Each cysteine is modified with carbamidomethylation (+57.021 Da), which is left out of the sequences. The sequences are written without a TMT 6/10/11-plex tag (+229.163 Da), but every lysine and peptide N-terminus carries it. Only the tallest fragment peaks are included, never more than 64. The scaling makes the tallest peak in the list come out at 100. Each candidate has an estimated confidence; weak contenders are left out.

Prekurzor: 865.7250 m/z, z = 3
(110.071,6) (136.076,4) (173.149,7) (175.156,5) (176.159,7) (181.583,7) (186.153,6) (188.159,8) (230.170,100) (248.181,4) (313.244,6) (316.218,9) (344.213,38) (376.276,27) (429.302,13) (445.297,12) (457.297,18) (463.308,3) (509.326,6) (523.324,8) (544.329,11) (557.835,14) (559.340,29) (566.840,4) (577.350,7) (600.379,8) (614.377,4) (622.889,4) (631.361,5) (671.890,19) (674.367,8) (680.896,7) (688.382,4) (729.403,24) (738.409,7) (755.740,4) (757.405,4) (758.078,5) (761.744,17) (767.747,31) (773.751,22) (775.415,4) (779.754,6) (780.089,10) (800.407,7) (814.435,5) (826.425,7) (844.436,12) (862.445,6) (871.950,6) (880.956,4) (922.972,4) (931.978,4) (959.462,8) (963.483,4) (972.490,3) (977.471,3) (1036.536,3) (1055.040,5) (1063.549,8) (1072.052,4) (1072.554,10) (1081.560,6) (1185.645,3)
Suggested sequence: no peptide assigned
Observed mass: 2594.153 Da

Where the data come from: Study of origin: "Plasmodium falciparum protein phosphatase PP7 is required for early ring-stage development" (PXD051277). The sample was obtained from Plasmodium falciparum 3D7. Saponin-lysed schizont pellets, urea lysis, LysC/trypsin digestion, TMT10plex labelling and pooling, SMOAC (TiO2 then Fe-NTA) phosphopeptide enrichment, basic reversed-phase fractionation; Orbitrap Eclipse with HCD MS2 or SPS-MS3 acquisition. Experimental condition: strain: 3D7 DiCre PP7-HA:loxP; material: schizonts (saponin-lysed parasite pellet); medium: RPMI 1640 with Albumax II in human erythrocytes; extract: SMOAC phosphopeptide enrichment, basic reversed-phase fractionation; tmt channels: vehicle (DMSO) vs rapamycin-induced PP7 disruption, 5 each; fraction: fraction 4. Protease used: trypsin. Data were collected with HCD fragmentation on Orbitrap Eclipse.